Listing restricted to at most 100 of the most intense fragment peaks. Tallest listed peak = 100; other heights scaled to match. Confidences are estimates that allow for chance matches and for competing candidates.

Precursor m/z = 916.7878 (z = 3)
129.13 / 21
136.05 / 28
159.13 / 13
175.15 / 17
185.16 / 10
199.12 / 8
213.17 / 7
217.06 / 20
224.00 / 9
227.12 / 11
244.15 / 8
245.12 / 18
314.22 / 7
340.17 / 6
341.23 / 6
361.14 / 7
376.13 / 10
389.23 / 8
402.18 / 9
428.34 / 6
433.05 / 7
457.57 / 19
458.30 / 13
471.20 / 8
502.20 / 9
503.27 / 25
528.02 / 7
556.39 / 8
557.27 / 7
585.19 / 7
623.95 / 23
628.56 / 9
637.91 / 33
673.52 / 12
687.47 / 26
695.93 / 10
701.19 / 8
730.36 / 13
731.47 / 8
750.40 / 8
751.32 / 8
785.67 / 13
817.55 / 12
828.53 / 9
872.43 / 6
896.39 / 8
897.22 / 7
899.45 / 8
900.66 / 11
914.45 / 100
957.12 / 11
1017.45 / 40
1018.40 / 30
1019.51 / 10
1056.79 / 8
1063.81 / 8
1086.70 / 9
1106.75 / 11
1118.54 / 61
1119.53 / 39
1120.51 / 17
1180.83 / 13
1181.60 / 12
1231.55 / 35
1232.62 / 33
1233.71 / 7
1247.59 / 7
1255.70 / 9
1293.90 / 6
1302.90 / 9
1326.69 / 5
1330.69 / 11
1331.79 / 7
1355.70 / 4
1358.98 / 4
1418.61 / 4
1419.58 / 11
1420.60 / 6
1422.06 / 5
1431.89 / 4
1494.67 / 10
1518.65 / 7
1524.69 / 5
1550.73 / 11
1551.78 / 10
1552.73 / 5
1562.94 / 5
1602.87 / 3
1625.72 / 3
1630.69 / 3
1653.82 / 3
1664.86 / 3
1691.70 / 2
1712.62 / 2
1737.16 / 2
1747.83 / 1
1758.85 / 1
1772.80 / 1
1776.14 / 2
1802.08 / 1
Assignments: {"136.05": "immonium Y", "159.13": "immonium W", "175.15": "y1", "224.00": "b3-H2O or y4++", "361.14": "a4", "389.23": "b4", "502.20": "b5-H2O", "503.27": "y5", "628.56": "b11++", "730.36": "y7", "731.47": "y7 iso1", "750.40": "b13-H2O++", "817.55": "y8", "896.39": "y9-H2O", "914.45": "y9", "1017.45": "y10", "1018.40": "y10 iso1", "1118.54": "y11", "1119.53": "y11 iso1", "1180.83": "y21++", "1231.55": "y12 or b23++", "1302.90": "y23++", "1330.69": "y13", "1331.79": "y13 iso1", "1418.61": "b12", "1550.73": "y15", "1551.78": "y15 iso1", "1630.69": "b14"}
Candidates:
1) GSPFMWNQHLGYVLTCPSNLGTGLR	almost certain, 98%
Modifications: none
Elemental formula: C123H186N34O34S2
Bonds covered: 12 of 24
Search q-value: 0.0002
Neutral mass: 2747.342 Da
Residues whose order the peaks leave open: G1-S2, P3-F4, M5-L10, V13-L14, N19-L20, G21-L24

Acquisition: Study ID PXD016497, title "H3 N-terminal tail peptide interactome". Sample origin: Xenopus laevis. Recorded for this sample: material: egg extract; extract: biotinylated H3.3 N-terminal tail peptide pull-down, streptavidin beads. Proteins were cut into peptides with trypsin. Tandem mass spectra were obtained on Orbitrap Fusion by means of HCD fragmentation. The fragment scans are low resolution (about ±0.5 m/z).